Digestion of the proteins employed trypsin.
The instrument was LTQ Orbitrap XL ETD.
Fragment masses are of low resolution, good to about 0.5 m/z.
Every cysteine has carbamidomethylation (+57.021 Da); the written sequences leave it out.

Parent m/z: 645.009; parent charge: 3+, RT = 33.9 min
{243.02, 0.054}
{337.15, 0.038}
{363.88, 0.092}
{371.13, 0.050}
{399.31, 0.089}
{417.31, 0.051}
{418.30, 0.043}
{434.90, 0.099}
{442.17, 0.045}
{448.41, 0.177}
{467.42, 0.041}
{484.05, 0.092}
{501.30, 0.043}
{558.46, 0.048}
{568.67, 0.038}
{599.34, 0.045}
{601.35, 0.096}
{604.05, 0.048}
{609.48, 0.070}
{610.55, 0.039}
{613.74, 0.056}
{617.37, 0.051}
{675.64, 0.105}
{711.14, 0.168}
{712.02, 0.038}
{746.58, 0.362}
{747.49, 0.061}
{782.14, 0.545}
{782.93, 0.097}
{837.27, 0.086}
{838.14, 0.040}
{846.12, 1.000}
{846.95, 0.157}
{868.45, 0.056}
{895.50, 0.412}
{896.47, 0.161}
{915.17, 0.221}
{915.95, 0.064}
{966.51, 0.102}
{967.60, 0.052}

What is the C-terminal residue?
K, lysine.

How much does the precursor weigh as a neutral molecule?
1932.005 Da, i.e. (m/z − 1.00728) × 3.

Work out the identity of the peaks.
501.30 (y4), 895.50 (y8), 448.41 (y8 2+), 966.51 (y9), 675.64 (y14 2+), 711.14 (y15 2+), 746.58 (y16 2+), 782.14 (y17 2+), 846.12 (y18 2+), 243.02 (b2), 371.13 (b3), 442.17 (b4), 363.88 (b8 2+), 399.31 (b9 2+), 868.45 (b10), 434.90 (b10 2+), 484.05 (y9 2+ or b11 2+), 601.35 (y19-H2O 3+ or y19-NH3 3+), 896.47 (y8 isotope)

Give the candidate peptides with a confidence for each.
NQQAAAAAAAVAPPAEPEKK
Confidence: 0.99

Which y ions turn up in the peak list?
y4, y8, y9, y14, y15, y16, y17 and y18.